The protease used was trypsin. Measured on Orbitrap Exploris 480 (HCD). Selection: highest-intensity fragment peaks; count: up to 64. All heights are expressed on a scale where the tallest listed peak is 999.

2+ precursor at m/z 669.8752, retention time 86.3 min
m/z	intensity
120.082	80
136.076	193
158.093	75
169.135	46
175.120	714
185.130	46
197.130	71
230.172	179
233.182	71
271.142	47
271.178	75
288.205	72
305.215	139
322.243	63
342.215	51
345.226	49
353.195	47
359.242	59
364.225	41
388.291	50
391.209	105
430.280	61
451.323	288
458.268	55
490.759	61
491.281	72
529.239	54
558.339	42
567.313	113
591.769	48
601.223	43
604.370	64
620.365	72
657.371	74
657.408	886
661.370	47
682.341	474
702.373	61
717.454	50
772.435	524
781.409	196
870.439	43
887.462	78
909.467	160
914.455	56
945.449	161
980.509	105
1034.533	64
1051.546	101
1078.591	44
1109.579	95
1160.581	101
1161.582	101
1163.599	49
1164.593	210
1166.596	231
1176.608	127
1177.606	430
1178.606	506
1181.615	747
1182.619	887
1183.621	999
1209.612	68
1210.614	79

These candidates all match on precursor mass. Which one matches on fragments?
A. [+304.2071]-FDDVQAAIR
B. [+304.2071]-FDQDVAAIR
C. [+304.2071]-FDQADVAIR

A - [+304.2071]-FDDVQAAIR.

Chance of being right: 99%
Fragment matches: immonium F (120.082), y1-NH3 (158.093), y1 (175.120), QAA internal (271.142), y2-NH3 (271.178), y2 (288.205), cleaved tag (305.215), y3-NH3 (342.215), y3 (359.242), y4 (430.280), y5 (558.339), b2 (567.313), y6 (657.408), b3 (682.341), y7 (772.435), b4 (781.409), y8-NH3 (870.439), y8 (887.462), b5 (909.467), b6 (980.509), b7 (1051.546)
Likely interfering peptide: [+304.2071]-IADLPPANPDHIGGYR (3+), giving b3 (604.370), y6 (702.373), b4 (717.454), y8 (914.455)